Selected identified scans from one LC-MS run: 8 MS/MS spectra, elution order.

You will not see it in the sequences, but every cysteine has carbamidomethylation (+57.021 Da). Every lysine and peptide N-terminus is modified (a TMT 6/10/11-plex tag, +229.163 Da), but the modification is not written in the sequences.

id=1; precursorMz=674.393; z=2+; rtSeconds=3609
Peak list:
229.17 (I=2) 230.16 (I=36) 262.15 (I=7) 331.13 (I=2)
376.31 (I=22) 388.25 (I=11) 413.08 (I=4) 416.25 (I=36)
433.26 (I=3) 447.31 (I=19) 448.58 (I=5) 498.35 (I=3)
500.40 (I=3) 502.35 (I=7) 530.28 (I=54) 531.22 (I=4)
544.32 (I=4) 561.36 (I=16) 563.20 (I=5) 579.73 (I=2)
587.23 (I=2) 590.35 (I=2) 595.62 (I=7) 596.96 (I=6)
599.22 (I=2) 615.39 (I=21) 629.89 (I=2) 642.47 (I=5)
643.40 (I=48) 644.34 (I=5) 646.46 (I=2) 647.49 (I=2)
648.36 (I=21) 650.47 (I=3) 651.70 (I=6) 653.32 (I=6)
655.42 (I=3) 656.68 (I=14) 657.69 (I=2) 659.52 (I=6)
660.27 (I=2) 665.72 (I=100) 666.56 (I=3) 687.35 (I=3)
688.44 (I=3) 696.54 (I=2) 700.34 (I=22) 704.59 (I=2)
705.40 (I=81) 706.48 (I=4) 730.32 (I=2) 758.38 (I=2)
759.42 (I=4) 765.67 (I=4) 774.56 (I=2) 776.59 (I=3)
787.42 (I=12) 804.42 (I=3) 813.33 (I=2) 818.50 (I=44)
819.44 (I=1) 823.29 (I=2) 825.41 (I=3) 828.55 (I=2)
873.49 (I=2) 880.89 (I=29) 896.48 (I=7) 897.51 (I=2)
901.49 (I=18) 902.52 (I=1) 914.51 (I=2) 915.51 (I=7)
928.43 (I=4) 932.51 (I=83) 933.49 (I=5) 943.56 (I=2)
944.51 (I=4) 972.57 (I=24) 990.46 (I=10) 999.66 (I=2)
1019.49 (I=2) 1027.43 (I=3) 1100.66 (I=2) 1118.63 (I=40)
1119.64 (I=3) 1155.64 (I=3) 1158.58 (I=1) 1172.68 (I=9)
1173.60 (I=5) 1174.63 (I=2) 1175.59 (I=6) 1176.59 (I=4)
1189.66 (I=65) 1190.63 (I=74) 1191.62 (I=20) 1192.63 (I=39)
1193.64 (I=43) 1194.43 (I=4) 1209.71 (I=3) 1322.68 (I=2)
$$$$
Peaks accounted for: 376.31 y(1), 388.25 a(1), 416.25 b(1), 447.31 y(2), 502.35 a(2), 530.28 b(2), 531.22 b(2)+i, 544.32 y(3)-NH3, 561.36 y(3), 615.39 a(3), 643.40 b(3), 644.34 b(3)+i, 648.36 y(4), 665.72 prec-H2O^2, 687.35 y(5)-H2O, 688.44 y(5)-NH3, 700.34 b(4), 705.40 y(5), 706.48 y(5)+i, 759.42 a(5), 787.42 b(5), 818.50 y(6), 819.44 y(6)+i, 901.49 b(6), 902.52 b(6)+i, 914.51 y(7)-H2O, 915.51 y(7)-NH3, 932.51 y(7), 933.49 y(7)+i, 944.51 a(7), 972.57 b(7)
Peptide: WNLGSNAK [very high]

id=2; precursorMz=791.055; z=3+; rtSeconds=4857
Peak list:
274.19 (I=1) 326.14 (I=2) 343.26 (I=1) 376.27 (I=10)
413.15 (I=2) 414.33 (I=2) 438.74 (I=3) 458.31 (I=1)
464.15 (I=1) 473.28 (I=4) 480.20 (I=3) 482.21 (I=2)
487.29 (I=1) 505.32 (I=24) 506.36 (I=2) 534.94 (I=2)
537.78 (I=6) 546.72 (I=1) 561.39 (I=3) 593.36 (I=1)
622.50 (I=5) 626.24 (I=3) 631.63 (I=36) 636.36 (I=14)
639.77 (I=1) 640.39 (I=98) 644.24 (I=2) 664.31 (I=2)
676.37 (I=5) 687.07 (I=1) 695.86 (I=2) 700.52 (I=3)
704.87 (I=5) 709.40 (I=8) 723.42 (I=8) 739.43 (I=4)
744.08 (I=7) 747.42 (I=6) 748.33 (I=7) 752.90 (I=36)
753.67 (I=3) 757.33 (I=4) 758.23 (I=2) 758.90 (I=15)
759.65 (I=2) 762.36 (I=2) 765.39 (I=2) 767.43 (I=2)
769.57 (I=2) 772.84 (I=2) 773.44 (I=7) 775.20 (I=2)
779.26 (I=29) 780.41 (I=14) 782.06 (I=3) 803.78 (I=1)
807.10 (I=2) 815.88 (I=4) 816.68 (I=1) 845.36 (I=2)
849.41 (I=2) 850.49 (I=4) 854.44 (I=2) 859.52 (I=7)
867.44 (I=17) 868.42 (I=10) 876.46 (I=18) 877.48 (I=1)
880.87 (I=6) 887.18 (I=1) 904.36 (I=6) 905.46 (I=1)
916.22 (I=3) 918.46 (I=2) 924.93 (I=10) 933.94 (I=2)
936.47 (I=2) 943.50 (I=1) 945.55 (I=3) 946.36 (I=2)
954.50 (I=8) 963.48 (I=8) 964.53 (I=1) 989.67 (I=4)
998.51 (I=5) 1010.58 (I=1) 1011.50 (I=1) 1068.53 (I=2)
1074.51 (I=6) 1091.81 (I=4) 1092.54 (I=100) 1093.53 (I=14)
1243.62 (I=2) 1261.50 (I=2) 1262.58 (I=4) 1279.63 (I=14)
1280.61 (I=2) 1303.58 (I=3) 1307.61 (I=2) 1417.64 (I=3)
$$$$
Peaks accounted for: 376.27 y(1), 505.32 y(2), 506.36 y(2)+i, 561.39 b(3), 636.36 y(3), 640.39 y(10)^2, 676.37 b(4), 704.87 y(11)^2, 709.40 b(11)^2, 723.42 y(4), 747.42 b(5), 748.33 y(12)^2, 752.90 b(12)^2, 780.41 y(5), 815.88 b(14)-H2O^2, 850.49 y(6)-NH3, 867.44 y(6), 876.46 b(6), 877.48 b(6)+i, 924.93 b(16)-H2O^2, 933.94 b(16)^2, 945.55 b(7)-H2O, 954.50 y(7), 963.48 b(7), 964.53 b(7)+i, 998.51 b(17)^2, 1068.53 y(8), 1074.51 b(8)-H2O, 1092.54 b(8), 1093.53 b(8)+i, 1262.58 y(10)-NH3, 1279.63 y(10), 1280.61 y(10)+i, 1303.58 b(10), 1417.64 b(11)
Peptide: IAFDAESEPNNSSGSMEK [very high]

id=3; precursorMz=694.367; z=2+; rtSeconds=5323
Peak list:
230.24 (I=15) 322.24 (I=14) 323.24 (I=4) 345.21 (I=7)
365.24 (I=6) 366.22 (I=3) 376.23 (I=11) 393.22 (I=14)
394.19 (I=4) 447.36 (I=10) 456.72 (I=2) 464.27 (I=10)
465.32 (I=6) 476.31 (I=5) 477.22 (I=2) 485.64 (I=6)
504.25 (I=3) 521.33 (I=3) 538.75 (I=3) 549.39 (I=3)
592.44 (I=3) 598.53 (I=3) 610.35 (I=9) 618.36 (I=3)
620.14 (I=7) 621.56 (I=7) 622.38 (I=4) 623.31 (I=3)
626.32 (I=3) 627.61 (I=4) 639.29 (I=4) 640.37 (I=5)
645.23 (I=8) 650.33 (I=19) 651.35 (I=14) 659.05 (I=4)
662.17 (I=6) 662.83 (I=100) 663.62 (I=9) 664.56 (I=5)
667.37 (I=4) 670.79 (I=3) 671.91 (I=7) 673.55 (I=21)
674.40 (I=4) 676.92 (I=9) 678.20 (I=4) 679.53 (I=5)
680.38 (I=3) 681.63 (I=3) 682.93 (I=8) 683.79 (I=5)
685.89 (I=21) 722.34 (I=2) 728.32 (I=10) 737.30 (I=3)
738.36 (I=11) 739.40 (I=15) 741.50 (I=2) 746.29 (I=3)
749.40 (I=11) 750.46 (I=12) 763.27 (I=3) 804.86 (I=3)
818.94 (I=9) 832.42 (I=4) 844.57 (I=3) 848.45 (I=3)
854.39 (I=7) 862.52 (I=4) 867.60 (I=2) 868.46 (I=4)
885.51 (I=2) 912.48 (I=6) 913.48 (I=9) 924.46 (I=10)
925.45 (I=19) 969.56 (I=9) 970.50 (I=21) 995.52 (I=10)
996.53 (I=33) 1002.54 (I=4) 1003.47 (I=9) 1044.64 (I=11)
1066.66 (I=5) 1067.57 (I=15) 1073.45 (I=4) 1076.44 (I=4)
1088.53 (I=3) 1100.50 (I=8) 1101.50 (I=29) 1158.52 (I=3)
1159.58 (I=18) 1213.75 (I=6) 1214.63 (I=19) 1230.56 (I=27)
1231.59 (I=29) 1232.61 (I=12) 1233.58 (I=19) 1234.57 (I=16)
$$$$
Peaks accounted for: 365.24 a(1), 393.22 b(1), 394.19 b(1)+i, 464.27 b(2), 476.31 y(4), 521.33 b(3), 639.29 y(5), 650.33 b(4), 738.36 y(6), 749.40 b(5), 912.48 b(6), 924.46 y(8), 969.56 b(7), 995.52 y(9), 1100.50 b(8), 1213.75 b(9)
Peptide: YAGEVYGMIR [high]

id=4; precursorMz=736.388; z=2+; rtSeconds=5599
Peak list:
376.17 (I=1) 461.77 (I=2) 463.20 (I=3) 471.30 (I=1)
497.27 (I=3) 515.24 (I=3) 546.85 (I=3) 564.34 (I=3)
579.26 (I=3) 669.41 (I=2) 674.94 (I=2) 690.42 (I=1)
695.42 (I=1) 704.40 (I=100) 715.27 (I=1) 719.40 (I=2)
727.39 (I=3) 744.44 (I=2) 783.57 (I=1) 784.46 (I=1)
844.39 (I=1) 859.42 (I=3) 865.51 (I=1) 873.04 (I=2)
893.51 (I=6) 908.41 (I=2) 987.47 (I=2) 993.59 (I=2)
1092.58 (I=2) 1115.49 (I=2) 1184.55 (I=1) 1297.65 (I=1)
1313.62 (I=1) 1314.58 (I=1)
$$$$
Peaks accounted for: 564.34 y(4), 579.26 b(3), 727.39 prec-H2O^2, 893.51 y(7), 908.41 b(6), 1184.55 b(8), 1297.65 b(9)
Peptide: SM[+15.9949]DLSEYIIR [high]

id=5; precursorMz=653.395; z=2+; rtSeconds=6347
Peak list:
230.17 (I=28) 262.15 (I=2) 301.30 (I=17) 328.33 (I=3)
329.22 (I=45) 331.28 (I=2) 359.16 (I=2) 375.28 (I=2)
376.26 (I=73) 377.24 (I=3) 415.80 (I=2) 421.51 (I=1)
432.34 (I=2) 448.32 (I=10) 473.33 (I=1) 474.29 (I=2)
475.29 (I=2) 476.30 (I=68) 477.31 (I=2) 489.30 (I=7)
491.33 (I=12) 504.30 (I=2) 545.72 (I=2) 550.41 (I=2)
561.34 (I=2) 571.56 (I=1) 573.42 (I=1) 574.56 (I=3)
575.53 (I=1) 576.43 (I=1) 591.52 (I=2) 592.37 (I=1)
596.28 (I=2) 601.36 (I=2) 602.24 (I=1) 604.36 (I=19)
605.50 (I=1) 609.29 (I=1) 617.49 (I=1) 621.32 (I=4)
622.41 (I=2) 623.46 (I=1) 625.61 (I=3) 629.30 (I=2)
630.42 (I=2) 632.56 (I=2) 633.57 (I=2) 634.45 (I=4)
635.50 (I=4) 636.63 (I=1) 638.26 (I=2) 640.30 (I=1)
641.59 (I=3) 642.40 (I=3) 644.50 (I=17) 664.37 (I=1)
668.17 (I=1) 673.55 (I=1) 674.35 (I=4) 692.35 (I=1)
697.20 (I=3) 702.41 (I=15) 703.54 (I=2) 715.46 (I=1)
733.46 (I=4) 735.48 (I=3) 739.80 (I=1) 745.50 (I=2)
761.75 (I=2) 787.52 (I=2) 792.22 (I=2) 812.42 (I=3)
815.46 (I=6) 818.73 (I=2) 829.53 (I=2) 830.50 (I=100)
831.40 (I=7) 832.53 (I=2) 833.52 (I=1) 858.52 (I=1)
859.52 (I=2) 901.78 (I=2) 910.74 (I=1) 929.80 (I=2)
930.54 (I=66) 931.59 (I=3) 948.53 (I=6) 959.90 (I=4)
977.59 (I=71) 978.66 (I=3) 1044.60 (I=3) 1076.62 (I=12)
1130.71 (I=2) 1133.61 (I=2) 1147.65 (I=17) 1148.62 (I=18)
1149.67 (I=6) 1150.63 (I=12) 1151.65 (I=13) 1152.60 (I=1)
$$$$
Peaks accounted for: 301.30 a(1), 329.22 b(1), 376.26 y(1), 377.24 y(1)+i, 448.32 a(2), 476.30 b(2), 477.31 b(2)+i, 489.30 y(6)^2, 491.33 y(2), 604.36 y(3), 605.50 y(3)+i, 644.50 prec-H2O^2, 702.41 b(4), 703.54 b(4)+i, 733.46 y(4), 812.42 y(5)-H2O, 815.46 b(5), 830.50 y(5), 831.40 y(5)+i, 930.54 b(6), 931.59 b(6)+i, 977.59 y(6), 978.66 y(6)+i
Peptide: VFPEIDK [very high]

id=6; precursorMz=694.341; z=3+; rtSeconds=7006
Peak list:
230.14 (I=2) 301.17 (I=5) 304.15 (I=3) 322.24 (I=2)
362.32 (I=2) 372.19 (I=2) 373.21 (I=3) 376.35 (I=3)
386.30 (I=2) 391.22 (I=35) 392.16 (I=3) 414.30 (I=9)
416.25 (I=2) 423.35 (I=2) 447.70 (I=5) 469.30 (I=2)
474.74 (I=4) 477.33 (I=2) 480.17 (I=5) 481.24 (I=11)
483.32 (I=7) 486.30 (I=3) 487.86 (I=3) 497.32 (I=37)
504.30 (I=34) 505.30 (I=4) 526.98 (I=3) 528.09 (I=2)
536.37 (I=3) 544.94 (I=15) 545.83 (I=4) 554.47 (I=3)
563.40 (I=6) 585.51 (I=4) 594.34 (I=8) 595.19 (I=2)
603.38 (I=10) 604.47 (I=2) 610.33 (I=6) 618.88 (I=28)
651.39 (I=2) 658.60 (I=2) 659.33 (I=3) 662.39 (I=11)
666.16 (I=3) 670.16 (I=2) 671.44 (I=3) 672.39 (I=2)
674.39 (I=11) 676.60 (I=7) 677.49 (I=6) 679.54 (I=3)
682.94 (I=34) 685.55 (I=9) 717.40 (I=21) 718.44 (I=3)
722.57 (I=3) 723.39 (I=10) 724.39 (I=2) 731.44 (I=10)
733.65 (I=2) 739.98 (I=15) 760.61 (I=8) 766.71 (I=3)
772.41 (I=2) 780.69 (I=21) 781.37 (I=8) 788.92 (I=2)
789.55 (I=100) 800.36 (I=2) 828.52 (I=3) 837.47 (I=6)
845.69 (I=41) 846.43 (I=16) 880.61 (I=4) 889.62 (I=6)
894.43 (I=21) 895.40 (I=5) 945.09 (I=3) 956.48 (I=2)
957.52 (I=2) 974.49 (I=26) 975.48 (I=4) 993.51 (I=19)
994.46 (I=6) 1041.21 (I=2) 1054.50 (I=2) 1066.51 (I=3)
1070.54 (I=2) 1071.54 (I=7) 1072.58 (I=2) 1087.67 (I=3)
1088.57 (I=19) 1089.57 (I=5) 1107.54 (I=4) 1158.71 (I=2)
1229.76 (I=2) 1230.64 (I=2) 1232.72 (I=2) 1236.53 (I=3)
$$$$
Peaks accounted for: 304.15 y(2), 373.21 y(3)-H2O, 391.22 y(3), 392.16 y(3)+i, 414.30 y(7)-H2O^2, 416.25 b(1), 486.30 y(4)-H2O, 487.86 y(8)^2, 497.32 b(6)^2, 504.30 y(4), 505.30 y(4)+i, 544.94 y(9)^2, 563.40 b(2), 594.34 y(10)^2, 603.38 y(5), 604.47 y(5)+i, 618.88 b(8)^2, 682.94 b(9)^2, 717.40 y(6), 718.44 y(6)+i, 723.39 b(3), 724.39 b(3)+i, 739.98 b(10)^2, 780.69 b(11)-H2O^2, 789.55 b(11)^2, 845.69 b(12)^2 or y(7), 894.43 b(5), 895.40 b(5)+i, 974.49 y(8), 993.51 b(6), 994.46 b(6)+i, 1088.57 y(9), 1107.54 b(7), 1236.53 b(8)
Peptide: WFCGNVNEQNVLSER [very high]

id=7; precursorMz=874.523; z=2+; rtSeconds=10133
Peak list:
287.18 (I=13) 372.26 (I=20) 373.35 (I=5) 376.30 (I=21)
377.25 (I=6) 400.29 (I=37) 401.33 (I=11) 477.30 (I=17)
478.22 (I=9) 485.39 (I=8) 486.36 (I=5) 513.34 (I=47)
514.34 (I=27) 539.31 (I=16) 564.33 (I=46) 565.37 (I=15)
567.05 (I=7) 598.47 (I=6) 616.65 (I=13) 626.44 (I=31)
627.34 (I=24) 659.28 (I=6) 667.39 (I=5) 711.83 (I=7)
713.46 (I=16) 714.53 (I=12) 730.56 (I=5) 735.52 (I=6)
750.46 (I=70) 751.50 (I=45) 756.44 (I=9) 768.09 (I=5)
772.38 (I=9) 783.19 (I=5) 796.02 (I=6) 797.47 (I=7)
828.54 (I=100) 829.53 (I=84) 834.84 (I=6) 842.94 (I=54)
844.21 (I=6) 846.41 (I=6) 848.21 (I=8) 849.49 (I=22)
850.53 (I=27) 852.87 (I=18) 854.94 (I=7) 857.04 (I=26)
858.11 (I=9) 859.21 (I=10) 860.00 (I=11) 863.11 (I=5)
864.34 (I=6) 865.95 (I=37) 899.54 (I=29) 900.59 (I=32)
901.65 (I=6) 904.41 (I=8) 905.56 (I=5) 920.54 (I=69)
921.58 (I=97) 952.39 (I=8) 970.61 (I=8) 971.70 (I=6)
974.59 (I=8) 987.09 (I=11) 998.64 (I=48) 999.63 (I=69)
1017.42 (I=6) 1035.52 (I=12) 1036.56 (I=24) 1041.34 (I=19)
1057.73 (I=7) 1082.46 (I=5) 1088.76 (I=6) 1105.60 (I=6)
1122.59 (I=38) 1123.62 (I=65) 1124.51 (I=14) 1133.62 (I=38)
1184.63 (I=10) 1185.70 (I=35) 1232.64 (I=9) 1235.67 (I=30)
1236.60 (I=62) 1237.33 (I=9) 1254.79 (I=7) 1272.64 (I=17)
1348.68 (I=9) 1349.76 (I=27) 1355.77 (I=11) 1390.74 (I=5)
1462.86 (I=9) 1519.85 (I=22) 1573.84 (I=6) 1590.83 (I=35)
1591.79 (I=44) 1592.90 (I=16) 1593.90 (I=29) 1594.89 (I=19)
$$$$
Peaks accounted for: 287.18 b(1), 372.26 a(2), 376.30 y(1), 377.25 y(1)+i, 400.29 b(2), 401.33 b(2)+i, 477.30 y(2), 485.39 a(3), 513.34 b(3), 564.33 y(3), 565.37 y(3)+i, 598.47 a(4), 626.44 b(4), 713.46 b(5), 750.46 y(4), 828.54 b(6), 849.49 y(5), 865.95 prec-H2O^2, 899.54 b(7), 920.54 y(6), 970.61 a(8), 998.64 b(8), 1035.52 y(7), 1105.60 y(8)-NH3, 1122.59 y(8), 1184.63 b(9), 1235.67 y(9), 1348.68 y(10)
Peptide: GLILSDAVWSTK [very high]

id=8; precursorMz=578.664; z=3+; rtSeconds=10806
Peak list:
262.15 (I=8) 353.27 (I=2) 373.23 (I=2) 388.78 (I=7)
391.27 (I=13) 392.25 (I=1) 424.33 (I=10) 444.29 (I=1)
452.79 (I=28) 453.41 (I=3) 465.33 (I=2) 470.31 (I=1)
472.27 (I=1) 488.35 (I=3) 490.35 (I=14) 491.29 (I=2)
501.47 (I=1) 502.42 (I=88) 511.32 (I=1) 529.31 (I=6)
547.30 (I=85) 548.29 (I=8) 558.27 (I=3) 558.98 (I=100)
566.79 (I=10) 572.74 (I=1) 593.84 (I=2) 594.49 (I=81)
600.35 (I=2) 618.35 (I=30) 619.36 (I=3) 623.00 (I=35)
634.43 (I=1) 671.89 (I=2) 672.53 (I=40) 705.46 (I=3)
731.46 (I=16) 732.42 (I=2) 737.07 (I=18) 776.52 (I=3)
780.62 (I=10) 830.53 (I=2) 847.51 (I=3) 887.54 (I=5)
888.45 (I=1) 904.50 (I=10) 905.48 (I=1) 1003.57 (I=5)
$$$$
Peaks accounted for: 262.15 y(2), 388.78 b(6)^2, 391.27 y(3), 392.25 y(3)+i, 424.33 b(7)^2, 452.79 b(8)^2, 490.35 y(4), 491.29 y(4)+i, 502.42 b(9)^2, 529.31 y(5)-H2O, 547.30 y(5), 548.29 y(5)+i, 558.98 b(10)^2, 594.49 b(11)^2, 600.35 y(6)-H2O, 618.35 y(6), 619.36 y(6)+i, 623.00 b(12)^2, 634.43 b(4), 672.53 b(13)^2, 705.46 b(5), 731.46 y(7), 732.42 y(7)+i, 737.07 b(14)^2, 776.52 b(6), 780.62 b(15)^2, 830.53 y(8), 847.51 b(7), 887.54 y(9), 888.45 y(9)+i, 904.50 b(8), 905.48 b(8)+i, 1003.57 b(9)
Peptide: GLYAAAAGVLAGVESR [very high]

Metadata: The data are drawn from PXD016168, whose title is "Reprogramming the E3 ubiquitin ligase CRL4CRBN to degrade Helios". The sample was obtained from Homo sapiens. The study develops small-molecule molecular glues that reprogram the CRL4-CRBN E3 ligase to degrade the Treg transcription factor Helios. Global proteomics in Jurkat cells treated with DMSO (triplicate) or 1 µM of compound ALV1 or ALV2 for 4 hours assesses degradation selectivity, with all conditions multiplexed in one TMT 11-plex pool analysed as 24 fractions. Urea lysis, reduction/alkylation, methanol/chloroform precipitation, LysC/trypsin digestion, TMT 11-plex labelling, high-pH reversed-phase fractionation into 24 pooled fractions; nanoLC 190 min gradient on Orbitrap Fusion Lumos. Sample conditions: run type: fraction series; strain: Jurkat; material: cells; health: T-cell acute lymphoblastic leukemia cell line; time: 4 hours; tmt channels: vehicle (DMSO) x3, ALV1 1 µM, ALV2 1 µM; fraction: 3. Peptides were generated by digestion with trypsin. The fragmentation method was CID, and the measurements were made on Orbitrap Fusion Lumos. Fragments were measured at unit resolution, so match them within 0.5 m/z.